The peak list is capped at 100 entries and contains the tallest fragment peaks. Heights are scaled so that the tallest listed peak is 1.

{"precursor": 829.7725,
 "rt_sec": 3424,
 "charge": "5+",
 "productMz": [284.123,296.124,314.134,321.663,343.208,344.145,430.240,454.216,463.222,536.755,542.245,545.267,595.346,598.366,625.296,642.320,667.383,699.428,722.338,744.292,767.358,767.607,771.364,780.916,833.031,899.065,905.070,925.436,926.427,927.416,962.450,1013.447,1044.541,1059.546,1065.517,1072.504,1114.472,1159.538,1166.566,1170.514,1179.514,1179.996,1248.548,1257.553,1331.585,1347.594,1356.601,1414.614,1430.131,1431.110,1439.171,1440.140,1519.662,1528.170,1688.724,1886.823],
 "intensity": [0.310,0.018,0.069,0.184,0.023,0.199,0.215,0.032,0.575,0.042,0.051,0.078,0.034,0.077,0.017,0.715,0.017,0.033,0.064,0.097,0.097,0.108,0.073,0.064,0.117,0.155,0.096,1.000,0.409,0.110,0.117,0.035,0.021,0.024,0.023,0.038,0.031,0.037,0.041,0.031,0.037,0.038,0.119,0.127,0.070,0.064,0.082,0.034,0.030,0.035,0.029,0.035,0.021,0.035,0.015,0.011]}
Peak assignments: 284.123: int PAD; 296.124: int DPT-H2O; 314.134: int DPT; 321.663: y6 2+; 343.208: y3; 344.145: b3; 430.240: y4; 454.216: y9-H2O 2+; 463.222: y9 2+; 536.755: y10 2+; 542.245: b5; 545.267: y5; 625.296: y6-NH3; 642.320: y6; 767.358: y15 2+; 771.364: y7; 925.436: y9; 1072.504: y10; 1159.538: y11; 1528.170: b29-H2O 2+
Peptide call: DLDPTPADQYSGPSEHRTFDHSASSSLSSFPGEPDSAPR
Reliability: 0.90
Molecular formula: C176H258N50O67
Calculated mass: 4143.8318 Da
Error: -1.4 ppm
Explained intensity: 61%
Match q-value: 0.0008
From protein: Protein Shroom2 (Shroom2, A2ALU4)
Location: 722-760
Organism: Mus musculus
Residues the ladder does not order: D1-D3, P4-T5, P6-S24, S25-S28, P31-G32, A37-R39

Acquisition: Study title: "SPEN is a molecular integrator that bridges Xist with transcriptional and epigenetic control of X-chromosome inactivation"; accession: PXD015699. The sample was prepared from Mus musculus. The sample: material: nuclear extract; extract: GFP-trap immunoprecipitate. Protease for the digest: trypsin. The instrument in this experiment was Q Exactive HF-X; ions were fragmented by HCD.